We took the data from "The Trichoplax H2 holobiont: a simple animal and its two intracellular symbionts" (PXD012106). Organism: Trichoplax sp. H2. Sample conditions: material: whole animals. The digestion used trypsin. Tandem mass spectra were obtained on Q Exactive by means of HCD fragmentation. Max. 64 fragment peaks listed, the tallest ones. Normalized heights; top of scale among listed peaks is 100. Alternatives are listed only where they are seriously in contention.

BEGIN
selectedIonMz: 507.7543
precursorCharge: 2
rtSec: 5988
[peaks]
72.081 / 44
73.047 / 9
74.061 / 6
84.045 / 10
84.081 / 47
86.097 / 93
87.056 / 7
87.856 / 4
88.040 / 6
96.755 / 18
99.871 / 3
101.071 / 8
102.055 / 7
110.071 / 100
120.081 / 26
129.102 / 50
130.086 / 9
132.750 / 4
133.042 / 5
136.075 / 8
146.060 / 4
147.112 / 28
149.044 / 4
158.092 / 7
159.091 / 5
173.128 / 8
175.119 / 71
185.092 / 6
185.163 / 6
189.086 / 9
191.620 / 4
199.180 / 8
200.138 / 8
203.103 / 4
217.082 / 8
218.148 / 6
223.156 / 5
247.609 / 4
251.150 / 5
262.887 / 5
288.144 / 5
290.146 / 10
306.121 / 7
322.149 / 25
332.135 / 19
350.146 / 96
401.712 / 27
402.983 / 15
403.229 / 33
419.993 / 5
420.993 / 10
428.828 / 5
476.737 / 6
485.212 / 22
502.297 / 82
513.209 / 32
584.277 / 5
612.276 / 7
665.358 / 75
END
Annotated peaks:
110.071  imm H
350.146  b3
86.097  imm L/I
502.297  y4
665.358  y5
175.119  y1
72.081  imm V
403.229  y3
513.209  b4
401.712  y6^2
322.149  a3
485.212  a4
332.135  b3-H2O
84.045  a1
290.146  y2
136.075  imm Y
101.071  imm Q
158.092  y1-NH3
612.276  b5
88.040  imm D
74.061  imm T
185.092  a2
584.277  a5
Call: [Gln->pyro-Glu]-QTHYVLDR
Confidence in the match: very strong
Elemental formula: C45H67N13O14; Calculated monoisotopic mass: 1013.4930 Da; Error: +1.0 ppm; Share of listed intensity explained: 68%; Backbone bonds with an ion: 6 of 7; Neutral mass: 1013.494 Da